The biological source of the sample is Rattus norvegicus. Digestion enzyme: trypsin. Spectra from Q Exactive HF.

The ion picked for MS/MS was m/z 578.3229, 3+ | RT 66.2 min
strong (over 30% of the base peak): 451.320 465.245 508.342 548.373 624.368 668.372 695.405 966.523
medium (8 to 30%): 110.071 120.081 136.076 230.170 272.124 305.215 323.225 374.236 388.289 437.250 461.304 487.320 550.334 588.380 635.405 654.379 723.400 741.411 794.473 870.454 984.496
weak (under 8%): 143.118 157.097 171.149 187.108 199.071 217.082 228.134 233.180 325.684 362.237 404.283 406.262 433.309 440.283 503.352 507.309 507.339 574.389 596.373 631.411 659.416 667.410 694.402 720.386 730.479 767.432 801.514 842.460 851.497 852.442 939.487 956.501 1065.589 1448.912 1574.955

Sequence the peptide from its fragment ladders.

Taking the precursor at m/z 578.3229 with its charge of 3+, we get a neutral mass of 1731.947 Da.

With water plus a proton (19.018) as the starting point, the y ladder from the C-terminus reads:
y1 451.320: +432.302 = K(+304.21)
y2 508.342: +57.022 = G
y3 668.372: +160.030 = C(+57.02)
y ion 939.487: +271.115 = a gap that could be D + R
From: last y ion; to: whole peptide (MH+); difference: 793.47 = an unresolved gap

The b ions, taken from the N-terminus, build up from a proton (1.007):
b1 362.237: +361.230 = G with the terminal +304.21
b2 461.304: +99.067 = V
b3 624.368: +163.064 = Y
b4 695.405: +71.037 = A
b5 794.473: +99.068 = V
b6 851.497: +57.024 = G
b7 966.523: +115.026 = D
b8 1065.589: +99.066 = V
From the last b ion to the whole peptide (MH+, less water): 649.35 = an unresolved gap

Match: (+304.21)-GVYAVGDVC(+57.02)GK(+304.21), calculated mass 1731.947 Da.

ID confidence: 0.99
Fragment annotation:
m/z 136.076: Imm-Y
m/z 157.097: internal VG
m/z 228.134: internal AVG
m/z 272.124: internal VGD
m/z 305.215: tag ion
m/z 362.237: b(1)
m/z 433.309: a(2)
m/z 451.320: y(1)
m/z 461.304: b(2)
m/z 508.342: y(2)
m/z 596.373: a(3)
m/z 624.368: b(3)
m/z 667.410: a(4)
m/z 668.372: y(3)
m/z 695.405: b(4)
m/z 794.473: b(5)
m/z 851.497: b(6)
m/z 939.487: y(6)
m/z 966.523: b(7)
m/z 1065.589: b(8)